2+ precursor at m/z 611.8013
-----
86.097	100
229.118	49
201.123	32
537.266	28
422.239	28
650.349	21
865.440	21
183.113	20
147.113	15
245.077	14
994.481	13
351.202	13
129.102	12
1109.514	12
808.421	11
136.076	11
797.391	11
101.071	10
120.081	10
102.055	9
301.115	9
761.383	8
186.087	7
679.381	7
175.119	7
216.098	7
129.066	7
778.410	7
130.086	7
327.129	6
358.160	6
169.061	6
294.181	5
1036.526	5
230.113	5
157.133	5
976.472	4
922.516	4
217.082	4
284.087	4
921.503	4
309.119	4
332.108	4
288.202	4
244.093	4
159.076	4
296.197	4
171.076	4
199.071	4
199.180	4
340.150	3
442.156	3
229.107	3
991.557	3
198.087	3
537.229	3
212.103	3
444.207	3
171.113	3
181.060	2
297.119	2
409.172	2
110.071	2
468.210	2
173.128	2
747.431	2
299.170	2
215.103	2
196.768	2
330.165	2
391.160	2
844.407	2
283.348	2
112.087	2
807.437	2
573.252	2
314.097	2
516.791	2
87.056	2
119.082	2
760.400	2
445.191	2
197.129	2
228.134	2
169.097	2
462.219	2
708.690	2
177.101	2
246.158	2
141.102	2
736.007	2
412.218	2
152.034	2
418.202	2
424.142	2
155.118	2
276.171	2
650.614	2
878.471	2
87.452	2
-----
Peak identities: [(147.11, "y1 +K"), (294.18, "y2 +F"), (351.20, "y3 +G"), (422.24, "y4 +A"), (537.27, "y5 +D"), (650.35, "y6 +I"), (778.41, "y7 +Q"), (865.44, "y8 +S"), (994.48, "y9 +E"), (1109.51, "y10 +D"), (229.12, "b2 +LD"), (358.16, "b3 +E"), (445.19, "b4 +S"), (573.25, "b5 +Q"), (129.10, "y1-H2O"), (130.09, "y1-NH3"), (276.17, "y2-H2O"), (760.40, "y7-H2O"), (761.38, "y7-NH3"), (976.47, "y9-H2O"), (340.15, "b3-H2O"), (201.12, "a2"), (330.17, "a3"), (129.07, "AG internal"), (198.09, "SQ-H2O internal"), (199.07, "ES-H2O internal"), (216.10, "SQ internal"), (217.08, "ES internal"), (244.09, "DAG internal"), (245.08, "DE internal"), (314.10, "DES-H2O internal"), (332.11, "DES internal"), (391.16, "DAGF internal"), (444.21, "SQID internal"), (86.10, "immonium L/I"), (101.07, "immonium Q"), (102.06, "immonium E"), (120.08, "immonium F")]
Top hit: LDESQIDAGFK (confidence 0.99)
Modifications: none
Elemental formula: C53H83N13O20
Error: +0.3 ppm
Matched intensity: 67%
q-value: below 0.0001
Protein match: Calpain-1 catalytic subunit (capn1, A0A8C4HFM4)
Position in protein: 531-541
Order not shown by the fragments: none

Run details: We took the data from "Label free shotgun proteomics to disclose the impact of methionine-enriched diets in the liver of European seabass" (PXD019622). The biological material was derived from Dicentrarchus labrax. Sample conditions: material: liver; time: 85 days of feeding. Protease used: trypsin. The data come from Q Exactive.